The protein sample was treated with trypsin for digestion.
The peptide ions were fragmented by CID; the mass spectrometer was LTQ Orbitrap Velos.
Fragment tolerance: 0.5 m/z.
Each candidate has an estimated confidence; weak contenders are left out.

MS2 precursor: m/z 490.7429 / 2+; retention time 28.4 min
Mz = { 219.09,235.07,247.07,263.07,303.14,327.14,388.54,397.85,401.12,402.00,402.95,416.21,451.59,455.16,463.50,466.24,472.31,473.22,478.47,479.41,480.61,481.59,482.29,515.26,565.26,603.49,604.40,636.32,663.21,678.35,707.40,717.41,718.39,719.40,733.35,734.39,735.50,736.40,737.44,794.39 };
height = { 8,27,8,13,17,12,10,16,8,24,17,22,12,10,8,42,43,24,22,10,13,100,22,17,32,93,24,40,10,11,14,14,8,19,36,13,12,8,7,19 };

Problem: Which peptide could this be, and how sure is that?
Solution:
1) DASAAVYGAR (near certain)

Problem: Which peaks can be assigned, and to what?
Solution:
303.14 → y_3
327.14 → b_4-H2O
397.85 → y_8(2+)
416.21 → b_5
466.24 → y_4
481.59 → p-H2O(2+)
515.26 → b_6
565.26 → y_5
636.32 → y_6
678.35 → b_7
707.40 → y_7
717.41 → b_8-H2O
718.39 → b_8-H2O isotope
794.39 → y_8

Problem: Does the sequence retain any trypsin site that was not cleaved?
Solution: It has none.

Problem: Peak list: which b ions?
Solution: b5, b6 and b7.

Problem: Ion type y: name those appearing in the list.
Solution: y3, y4, y5, y6, y7 and y8.

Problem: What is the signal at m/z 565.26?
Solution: The peak at m/z 565.26 comes from y_5, that is, the last 5 residues (VYGAR), charge 1+.